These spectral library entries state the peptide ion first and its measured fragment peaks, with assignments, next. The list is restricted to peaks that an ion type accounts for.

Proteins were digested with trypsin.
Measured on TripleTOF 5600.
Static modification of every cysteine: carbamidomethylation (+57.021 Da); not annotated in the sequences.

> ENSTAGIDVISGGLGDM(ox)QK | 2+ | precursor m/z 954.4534
286.137	6	internal GID
414.158	10	b4-H2O
485.197	17	b5-H2O
542.220	10	b6-H2O
594.253	26	y5
655.305	14	b7-H2O
656.295	6	b7-NH3
673.312	13	b7
764.364	10	y7
770.331	6	b8-H2O
821.372	27	y8
869.385	9	b9-H2O
887.422	11	b9
890.398	9	y9-H2O
908.417	100	y9
982.484	10	b10-H2O
1000.492	15	b10
1021.496	72	y10
1120.561	23	y11
1217.568	8	y12-H2O
1235.581	91	y12
1314.643	6	b14
1341.691	13	y14-CH4SO
1348.679	12	y13
1405.682	56	y14
Conf.: 0.99

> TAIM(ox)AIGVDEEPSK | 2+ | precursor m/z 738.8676
286.176	9	b3
331.198	30	y3
332.163	15	internal AIM(ox)
433.218	9	b4
442.223	9	y4-H2O
504.251	20	b5
617.333	13	b6
652.825	7	y12 2+
704.320	14	y6
785.357	5	y7-H2O
803.373	10	y7
860.406	100	y8
973.491	20	y9
1044.519	36	y10
1191.545	18	y11
Conf.: 0.99

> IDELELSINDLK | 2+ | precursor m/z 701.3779
229.115	39	b2
260.195	24	y2
330.165	14	a3
340.151	13	b3-H2O
358.158	59	b3
471.245	10	b4
600.276	28	b5
602.356	16	y5
689.377	68	y6
802.467	71	y7
895.458	11	b8-H2O
913.484	14	b8
931.512	100	y8
1044.601	27	y9
1142.573	13	b10
1173.615	18	y10
1288.643	39	y11
Conf.: 0.99

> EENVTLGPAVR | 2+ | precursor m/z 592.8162
175.119	5	y1
186.123	3	internal NV-CO
214.118	3	internal NV
226.119	6	internal GPA
231.097	9	a2
241.081	16	b2-H2O
259.092	11	b2
268.166	3	internal LGP
355.124	21	b3-H2O
373.136	10	b3
442.275	12	y4
444.212	4	a4
454.195	7	b4-H2O
472.204	6	b4
482.275	7	y5-NH3
499.297	73	y5
555.240	9	b5-H2O
612.380	45	y6
668.317	7	b6-H2O
713.429	100	y7
812.501	8	y8
926.540	22	y9
1184.619	10	precursor
Conf.: 0.99